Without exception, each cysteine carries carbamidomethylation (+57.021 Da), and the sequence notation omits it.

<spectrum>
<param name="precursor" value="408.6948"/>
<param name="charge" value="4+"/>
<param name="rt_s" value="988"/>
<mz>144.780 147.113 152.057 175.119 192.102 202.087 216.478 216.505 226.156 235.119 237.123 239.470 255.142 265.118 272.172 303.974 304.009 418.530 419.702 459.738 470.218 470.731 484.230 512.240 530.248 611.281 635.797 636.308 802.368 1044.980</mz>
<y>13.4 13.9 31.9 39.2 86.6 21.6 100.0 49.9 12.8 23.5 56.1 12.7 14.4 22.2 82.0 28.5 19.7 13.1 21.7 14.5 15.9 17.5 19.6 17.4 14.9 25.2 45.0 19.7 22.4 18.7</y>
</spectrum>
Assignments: 175.119 -> y1 +R, 272.172 -> y2 +P, 802.368 -> y7, 470.218 -> y8++ +H, 635.797 -> y11++ +PPH, 265.118 -> b2 +YT, 255.142 -> y2-NH3, 512.240 -> y4-H2O, 237.123 -> a2
Putative peptide: YTPPPHHSGQEEPR 99%
Formula: C71H102N22O23 | Error: +0.8 ppm | Share of listed intensity explained: 35% | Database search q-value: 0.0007 | Source protein: NADH dehydrogenase [ubiquinone] iron-sulfur protein 5 (NDUFS5, Q02379) | Residues: 92-105 | Species: Bos taurus | Precursor neutral mass: 1630.750 Da | Order not shown by the fragments: Y1-T2, P4-H6, S8-E12

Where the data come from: Material from Bos taurus was analysed. Recorded for this sample: material: testes parenchyma. The peptides result from digestion with trypsin. Fragmentation by HCD; spectra measured on Q Exactive.